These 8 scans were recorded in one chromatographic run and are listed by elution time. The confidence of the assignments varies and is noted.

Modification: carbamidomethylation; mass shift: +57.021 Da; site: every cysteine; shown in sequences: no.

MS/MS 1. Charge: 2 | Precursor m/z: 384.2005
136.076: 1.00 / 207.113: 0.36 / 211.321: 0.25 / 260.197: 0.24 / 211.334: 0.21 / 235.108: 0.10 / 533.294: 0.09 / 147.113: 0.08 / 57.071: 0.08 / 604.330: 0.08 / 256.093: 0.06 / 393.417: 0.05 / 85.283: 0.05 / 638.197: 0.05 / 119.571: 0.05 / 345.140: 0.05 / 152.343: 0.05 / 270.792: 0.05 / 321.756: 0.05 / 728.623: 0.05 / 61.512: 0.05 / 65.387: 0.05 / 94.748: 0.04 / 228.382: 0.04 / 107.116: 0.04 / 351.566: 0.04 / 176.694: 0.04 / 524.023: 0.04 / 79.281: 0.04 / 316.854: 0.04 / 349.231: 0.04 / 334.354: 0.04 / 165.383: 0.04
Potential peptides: {"YAGTDIK": "about even, 45%"}
Interpreted peaks: 136.08 (immonium Y), 147.11 (y1), 207.11 (a2), 235.11 (b2), 260.20 (y2), 345.14 (AGTD internal), 533.29 (y5), 604.33 (y6)

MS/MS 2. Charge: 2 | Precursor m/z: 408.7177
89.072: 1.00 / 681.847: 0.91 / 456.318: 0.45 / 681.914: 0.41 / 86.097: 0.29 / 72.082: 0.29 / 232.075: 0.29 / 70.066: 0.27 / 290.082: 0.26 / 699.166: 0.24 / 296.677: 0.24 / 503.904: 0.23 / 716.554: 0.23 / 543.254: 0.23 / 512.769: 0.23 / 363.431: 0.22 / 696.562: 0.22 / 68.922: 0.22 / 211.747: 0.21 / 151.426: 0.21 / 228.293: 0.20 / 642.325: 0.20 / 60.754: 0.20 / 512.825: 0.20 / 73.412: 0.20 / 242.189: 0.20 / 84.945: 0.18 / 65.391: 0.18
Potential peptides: {"ACEPVLK": "less likely, 30%"}
Interpreted peaks: 70.07 (immonium P), 72.08 (immonium V), 86.10 (immonium L/I), 232.08 (b2), 242.19 (y2-18), 456.32 (y4)

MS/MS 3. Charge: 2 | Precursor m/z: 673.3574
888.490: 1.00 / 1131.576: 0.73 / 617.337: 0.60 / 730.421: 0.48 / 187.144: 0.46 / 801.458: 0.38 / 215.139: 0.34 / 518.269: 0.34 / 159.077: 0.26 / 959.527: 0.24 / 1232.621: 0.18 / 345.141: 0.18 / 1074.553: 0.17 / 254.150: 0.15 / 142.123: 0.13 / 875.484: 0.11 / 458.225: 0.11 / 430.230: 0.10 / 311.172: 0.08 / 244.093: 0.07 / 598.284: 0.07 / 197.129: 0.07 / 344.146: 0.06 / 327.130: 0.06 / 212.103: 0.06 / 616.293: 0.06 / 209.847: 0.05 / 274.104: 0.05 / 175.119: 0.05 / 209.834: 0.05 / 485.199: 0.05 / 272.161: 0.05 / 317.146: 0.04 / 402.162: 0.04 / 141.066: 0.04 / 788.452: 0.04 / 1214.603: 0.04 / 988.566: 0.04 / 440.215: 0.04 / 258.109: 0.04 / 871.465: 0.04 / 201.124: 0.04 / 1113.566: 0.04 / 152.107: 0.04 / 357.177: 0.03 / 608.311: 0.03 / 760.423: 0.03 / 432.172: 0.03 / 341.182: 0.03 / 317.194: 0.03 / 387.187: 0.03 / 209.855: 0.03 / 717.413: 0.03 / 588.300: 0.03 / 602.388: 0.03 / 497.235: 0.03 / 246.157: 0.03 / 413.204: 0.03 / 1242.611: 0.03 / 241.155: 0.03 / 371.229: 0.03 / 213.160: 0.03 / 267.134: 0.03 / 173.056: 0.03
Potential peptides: {"GTDLQNDKVSLR": "more likely than not, 70%"}
Interpreted peaks: 141.07 (b2-18), 159.08 (b2), 175.12 (y1), 274.10 (b3), 387.19 (b4), 497.24 (b5-18), 959.53 (y8)

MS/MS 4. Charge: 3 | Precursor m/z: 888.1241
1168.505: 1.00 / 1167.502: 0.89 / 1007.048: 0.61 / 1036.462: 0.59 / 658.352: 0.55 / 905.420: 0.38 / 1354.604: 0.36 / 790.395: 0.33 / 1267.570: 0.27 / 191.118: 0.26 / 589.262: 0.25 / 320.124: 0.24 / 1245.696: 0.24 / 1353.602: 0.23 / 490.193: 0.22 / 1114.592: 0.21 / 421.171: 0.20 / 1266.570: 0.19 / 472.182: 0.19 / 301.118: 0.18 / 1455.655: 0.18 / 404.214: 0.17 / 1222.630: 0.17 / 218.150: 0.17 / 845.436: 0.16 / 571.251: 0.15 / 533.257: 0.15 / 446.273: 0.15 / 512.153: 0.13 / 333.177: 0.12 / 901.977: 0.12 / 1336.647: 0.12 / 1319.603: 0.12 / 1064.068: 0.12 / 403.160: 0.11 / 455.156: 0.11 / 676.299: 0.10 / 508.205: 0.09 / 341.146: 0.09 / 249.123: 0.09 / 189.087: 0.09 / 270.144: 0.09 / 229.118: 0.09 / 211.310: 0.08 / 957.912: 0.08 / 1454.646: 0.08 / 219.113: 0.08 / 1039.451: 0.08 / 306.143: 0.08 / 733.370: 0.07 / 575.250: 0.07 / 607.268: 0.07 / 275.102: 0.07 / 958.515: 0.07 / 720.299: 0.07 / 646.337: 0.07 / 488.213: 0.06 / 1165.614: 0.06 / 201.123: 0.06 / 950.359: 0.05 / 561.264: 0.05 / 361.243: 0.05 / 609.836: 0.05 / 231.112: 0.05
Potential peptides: unknown

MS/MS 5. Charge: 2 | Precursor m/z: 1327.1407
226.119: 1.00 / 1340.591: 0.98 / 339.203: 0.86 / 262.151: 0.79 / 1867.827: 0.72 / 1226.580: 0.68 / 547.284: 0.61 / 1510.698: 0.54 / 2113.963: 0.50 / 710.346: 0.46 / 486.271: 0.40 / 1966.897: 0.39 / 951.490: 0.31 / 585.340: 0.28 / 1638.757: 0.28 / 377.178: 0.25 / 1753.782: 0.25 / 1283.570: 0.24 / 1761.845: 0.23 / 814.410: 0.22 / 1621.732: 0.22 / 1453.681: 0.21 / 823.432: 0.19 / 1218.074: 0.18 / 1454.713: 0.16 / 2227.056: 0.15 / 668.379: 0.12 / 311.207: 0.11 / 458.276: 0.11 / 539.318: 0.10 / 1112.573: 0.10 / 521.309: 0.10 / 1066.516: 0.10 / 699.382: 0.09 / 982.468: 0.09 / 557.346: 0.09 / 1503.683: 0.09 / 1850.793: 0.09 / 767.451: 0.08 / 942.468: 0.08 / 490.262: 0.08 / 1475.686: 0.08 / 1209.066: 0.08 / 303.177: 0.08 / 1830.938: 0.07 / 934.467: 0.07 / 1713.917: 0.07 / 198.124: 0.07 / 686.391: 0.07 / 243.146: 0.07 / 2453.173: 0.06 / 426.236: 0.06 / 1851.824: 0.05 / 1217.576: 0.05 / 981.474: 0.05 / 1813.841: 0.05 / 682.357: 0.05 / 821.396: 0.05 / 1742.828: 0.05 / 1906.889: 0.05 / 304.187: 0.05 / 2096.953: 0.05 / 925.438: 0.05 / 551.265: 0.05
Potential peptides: none found

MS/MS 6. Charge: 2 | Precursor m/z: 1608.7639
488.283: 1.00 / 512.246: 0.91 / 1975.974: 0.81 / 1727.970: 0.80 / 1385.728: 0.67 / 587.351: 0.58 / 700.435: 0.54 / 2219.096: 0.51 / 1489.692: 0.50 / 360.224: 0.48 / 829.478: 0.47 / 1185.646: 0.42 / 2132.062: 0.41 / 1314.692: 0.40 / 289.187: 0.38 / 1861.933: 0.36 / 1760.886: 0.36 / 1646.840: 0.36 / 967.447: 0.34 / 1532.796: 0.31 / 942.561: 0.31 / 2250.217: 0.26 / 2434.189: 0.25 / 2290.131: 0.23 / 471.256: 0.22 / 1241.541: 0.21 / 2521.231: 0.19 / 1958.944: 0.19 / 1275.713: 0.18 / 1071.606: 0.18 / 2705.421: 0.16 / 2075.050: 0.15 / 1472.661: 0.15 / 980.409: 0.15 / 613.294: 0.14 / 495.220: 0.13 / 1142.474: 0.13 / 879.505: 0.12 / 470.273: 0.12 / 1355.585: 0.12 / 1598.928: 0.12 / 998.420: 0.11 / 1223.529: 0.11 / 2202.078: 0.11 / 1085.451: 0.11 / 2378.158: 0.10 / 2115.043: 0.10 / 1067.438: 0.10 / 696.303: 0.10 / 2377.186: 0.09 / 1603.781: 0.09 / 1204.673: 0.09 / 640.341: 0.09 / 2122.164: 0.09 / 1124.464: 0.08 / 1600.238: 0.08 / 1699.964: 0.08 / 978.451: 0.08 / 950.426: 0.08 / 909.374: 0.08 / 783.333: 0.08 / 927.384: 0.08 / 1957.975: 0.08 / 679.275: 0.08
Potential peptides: no confident match

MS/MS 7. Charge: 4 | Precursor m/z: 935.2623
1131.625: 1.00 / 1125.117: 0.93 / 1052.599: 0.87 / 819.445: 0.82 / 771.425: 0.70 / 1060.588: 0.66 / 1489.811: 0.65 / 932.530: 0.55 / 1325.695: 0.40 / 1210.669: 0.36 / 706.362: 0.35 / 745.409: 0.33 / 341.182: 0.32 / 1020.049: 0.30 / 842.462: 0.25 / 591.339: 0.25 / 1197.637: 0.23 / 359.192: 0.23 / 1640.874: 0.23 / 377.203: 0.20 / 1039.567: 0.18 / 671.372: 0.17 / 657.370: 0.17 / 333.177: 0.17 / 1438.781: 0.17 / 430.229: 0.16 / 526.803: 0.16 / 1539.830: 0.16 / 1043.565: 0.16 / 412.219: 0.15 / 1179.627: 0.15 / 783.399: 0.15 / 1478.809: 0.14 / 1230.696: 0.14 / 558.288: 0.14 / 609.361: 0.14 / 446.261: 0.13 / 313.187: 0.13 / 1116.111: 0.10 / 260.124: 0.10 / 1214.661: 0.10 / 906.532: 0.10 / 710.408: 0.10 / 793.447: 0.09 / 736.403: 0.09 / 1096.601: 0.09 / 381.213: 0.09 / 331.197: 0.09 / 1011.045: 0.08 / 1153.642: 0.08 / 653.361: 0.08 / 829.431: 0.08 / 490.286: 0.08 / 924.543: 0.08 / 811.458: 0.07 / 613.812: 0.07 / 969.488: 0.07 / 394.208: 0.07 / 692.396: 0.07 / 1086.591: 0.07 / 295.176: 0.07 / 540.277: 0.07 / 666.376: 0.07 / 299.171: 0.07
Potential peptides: unidentified

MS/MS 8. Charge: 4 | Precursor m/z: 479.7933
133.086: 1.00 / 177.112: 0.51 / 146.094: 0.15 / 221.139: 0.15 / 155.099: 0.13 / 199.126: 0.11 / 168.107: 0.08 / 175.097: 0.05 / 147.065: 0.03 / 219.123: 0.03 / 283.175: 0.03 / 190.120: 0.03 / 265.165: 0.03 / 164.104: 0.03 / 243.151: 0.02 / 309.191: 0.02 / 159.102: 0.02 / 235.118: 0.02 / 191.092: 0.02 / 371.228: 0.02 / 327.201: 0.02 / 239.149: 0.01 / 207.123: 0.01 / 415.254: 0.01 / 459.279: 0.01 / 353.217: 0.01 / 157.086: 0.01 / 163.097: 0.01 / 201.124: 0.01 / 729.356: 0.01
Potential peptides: no peptide assigned

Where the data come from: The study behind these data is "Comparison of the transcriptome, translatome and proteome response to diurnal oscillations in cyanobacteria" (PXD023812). The sample material stems from Synechocystis sp. PCC 6803 substr. GT-I. Conditions of this sample: strain: PCC 6803 substrain GT-I; material: cells; medium: BG-11; setting: turbidostat photobioreactor, artificial day-night light regime, 7% CO2. The sample was digested using trypsin. Precursors were fragmented using HCD; instrument: Q Exactive HF.